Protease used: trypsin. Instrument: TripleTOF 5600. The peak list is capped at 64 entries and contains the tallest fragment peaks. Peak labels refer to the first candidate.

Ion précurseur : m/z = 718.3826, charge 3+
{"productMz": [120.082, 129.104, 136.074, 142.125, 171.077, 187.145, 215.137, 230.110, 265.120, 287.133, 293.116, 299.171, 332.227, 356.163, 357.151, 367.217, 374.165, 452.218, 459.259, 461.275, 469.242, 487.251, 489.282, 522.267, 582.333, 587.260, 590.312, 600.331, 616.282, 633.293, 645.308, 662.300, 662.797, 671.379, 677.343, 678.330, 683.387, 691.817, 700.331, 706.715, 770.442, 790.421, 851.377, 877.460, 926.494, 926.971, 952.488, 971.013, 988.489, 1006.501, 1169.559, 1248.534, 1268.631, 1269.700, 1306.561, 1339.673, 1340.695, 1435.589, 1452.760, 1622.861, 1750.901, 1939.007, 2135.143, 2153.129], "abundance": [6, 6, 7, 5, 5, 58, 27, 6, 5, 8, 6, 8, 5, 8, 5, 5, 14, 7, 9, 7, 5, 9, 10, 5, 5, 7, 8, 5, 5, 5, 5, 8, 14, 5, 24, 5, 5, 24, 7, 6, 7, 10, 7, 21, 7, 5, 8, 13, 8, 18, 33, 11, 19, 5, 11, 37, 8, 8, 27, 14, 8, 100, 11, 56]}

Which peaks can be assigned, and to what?
1939.007,y18
187.145,a2
2153.129,precursor
1339.673,y12
1169.559,y10
1452.760,y13
215.137,b2
677.343,y6
877.460,y8
1268.631,y11
1006.501,y9
1622.861,y15
374.165,STQG internal
790.421,y7
988.489,y9-H2O
590.312,y5
1750.901,y16
287.133,TQG internal
299.171,QGI internal
136.074,imm Y
461.275,y4
926.494,y17++
230.110,TQ internal
332.227,y3

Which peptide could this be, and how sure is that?
TISTQGILAVYESLSEEGKK [almost certain, 99%]

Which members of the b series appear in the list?
b2.

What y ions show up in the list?
y3, y4, y5, y6, y7, y8, y9, y10, y11, y12, y13, y15, y16, y17 and y18.

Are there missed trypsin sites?
Count: 1. Location: after K19.

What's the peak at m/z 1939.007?
Peak m/z 1939.007 -> y18: the last 18 residues (STQGILAVYESLSEEGKK), charge 1+.